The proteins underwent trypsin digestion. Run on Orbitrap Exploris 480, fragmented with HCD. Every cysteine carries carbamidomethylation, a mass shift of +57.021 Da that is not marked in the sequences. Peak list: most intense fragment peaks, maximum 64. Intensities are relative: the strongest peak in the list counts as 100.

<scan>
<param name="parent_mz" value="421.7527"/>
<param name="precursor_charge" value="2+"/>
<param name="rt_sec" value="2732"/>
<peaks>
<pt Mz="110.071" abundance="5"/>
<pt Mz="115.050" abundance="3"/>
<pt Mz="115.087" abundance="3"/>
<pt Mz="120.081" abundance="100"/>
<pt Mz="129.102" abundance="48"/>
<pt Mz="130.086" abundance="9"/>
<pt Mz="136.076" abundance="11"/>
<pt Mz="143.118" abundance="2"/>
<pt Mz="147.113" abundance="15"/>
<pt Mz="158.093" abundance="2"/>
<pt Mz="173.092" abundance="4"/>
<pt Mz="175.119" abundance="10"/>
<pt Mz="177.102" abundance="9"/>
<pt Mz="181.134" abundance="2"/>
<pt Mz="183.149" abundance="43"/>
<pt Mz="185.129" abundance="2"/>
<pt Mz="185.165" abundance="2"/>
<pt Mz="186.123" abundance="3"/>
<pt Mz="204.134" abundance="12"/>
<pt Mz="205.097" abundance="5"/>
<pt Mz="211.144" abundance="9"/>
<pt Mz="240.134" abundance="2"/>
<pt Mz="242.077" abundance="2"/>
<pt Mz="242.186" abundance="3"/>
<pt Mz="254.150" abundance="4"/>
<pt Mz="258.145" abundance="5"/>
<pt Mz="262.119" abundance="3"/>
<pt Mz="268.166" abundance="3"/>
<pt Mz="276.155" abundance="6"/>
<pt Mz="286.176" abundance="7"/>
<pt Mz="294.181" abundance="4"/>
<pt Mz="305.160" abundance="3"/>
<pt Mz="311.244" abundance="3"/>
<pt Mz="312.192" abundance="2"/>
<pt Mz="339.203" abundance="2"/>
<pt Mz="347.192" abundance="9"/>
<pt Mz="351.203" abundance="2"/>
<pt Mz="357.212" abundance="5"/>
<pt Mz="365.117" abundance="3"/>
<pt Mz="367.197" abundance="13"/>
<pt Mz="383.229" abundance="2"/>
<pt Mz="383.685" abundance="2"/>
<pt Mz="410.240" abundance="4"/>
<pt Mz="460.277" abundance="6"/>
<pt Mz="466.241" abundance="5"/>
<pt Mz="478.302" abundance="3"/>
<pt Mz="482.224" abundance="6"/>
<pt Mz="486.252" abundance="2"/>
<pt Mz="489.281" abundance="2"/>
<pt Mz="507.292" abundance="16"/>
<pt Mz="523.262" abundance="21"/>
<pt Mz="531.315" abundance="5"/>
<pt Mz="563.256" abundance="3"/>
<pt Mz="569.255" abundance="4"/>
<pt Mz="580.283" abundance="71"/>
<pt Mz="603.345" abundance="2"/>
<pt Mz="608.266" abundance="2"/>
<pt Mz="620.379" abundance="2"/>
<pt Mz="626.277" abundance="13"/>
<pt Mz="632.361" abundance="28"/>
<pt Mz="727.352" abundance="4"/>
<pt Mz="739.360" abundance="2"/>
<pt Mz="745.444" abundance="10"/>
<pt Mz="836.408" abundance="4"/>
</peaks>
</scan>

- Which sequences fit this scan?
  PITALAEK
Confidence in the match: 99%
Competing matches: none found

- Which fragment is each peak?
  y1 at 147.113, y2 at 276.155, y3 at 347.192, y4 at 460.277, y5 at 531.315, y6 at 632.361, y7 at 745.444, b2 at 211.144, b3 at 312.192, b4 at 383.229, y1-H2O at 129.102, y1-NH3 at 130.086, y2-H2O at 258.145, b3-H2O at 294.181, b5-H2O at 478.302, a2 at 183.149, internal-ITA-H2O at 268.166, internal-ITA at 286.176, internal-TALA at 357.212

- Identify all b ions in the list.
  b2, b3 and b4.

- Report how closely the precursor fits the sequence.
  Theoretical m/z = 421.7527, thus error = -0.1 ppm.

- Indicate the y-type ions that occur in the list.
  y1, y2, y3, y4, y5, y6 and y7.